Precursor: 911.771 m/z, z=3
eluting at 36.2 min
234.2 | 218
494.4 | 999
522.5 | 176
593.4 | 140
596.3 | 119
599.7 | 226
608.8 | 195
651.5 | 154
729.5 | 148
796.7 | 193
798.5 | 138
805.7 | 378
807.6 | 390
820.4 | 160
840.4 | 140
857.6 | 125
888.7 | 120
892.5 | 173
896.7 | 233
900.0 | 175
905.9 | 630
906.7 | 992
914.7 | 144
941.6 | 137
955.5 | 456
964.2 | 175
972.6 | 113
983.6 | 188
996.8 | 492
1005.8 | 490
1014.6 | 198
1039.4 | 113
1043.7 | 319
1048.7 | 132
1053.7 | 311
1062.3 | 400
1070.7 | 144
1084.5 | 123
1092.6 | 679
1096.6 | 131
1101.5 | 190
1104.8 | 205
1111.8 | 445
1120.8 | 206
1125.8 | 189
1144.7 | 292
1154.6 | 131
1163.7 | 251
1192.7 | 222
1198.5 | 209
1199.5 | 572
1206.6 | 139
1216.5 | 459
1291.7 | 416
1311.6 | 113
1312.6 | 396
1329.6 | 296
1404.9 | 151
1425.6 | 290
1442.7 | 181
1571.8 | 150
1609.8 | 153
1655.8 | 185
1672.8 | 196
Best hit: QFAHEEDDEDILFTHVTLVPYSK - secure
Calculated mass: 2732.2970 Da
Labelled peaks:
234.2: y2
494.4: y4
593.4: y5
807.6: y7
906.7: y8
1043.7: y9
522.5: y9++
1144.7: y10
1291.7: y11
1404.9: y12
996.8: y17++
1125.8: y19++
796.7: y20+++
820.4: y21+++
1101.5: b9
1216.5: b10
608.8: b10++
1329.6: b11
1442.7: b12
914.7: b15++
964.2: b16++
1014.6: b17++
1120.8: b19++
888.7: y8-H2O
596.3: b5-NH3
840.4: b7-NH3
1084.5: b9-NH3
1198.5: b10-H2O
1199.5: b10-NH3
1311.6: b11-H2O
1425.6: b12-NH3
1571.8: b13-H2O
1672.8: b14-H2O
1005.8: b17-H2O++
1062.3: b18-H2O++
1111.8: b19-H2O++
905.9: prec-H2O+++

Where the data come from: Experimental condition: run type: fraction series; organism: Candidatus Nanohaloarchaeum antarcticus with Halorubrum lacusprofundi (enrichment co-culture); material: cells (whole cell protein extract); extract: SDS-PAGE gel slice, in-gel trypsin digest; fraction: gel slice 52-95 kDa. Proteins were cut into peptides with trypsin. Instrument | Orbitrap Fusion Lumos. MS2 resolution: low (0.5 m/z tolerance).